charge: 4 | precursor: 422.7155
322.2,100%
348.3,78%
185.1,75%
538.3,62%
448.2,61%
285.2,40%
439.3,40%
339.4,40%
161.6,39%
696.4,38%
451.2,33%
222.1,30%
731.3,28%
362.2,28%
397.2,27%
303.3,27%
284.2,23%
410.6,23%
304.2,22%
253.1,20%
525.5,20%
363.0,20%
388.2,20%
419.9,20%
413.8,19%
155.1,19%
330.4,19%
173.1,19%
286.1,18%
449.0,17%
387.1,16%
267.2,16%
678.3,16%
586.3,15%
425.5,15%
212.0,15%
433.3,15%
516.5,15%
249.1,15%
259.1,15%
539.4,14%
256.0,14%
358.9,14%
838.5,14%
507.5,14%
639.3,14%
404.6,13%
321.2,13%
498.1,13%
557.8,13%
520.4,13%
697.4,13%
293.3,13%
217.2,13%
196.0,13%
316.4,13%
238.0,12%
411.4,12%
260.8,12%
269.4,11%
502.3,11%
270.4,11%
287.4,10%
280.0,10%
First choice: K(+8)R(+10)PWHDGPGTSEHR(+10)
Reliability: very strong, 99%
Modifications: a heavy SILAC label on K1, a heavy SILAC label on R2 and a heavy SILAC label on R14; Elemental formula: C53[13C]18H106N16[15N]10O21; Explained intensity: 44%; Bonds covered: 10 of 13; Source protein: pre-mRNA 3' end processing protein WDR33 (WDR33, Q9C0J8); Position in protein: 1232-1245; Protein's organism: Homo sapiens
Annotation:
y2(2+)	161.6
y1	185.1
b2-H2O	285.2
b2	303.3
y2	322.2
y7(2+)	397.2
b6(2+)	419.9
b7-H2O(2+)	439.3
b7(2+)	448.2
y3	451.2
b9(2+)	525.5
y4	538.3
y4 13C	539.4
b4	586.3
y5	639.3
y6	696.4
y6 13C	697.4
b6	838.5

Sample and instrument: The sample comes from Homo sapiens. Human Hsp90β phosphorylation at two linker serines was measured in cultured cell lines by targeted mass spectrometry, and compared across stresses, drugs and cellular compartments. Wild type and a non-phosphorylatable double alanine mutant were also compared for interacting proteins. Measured on Orbitrap Fusion. Expect fragment mass errors of up to 0.5 m/z.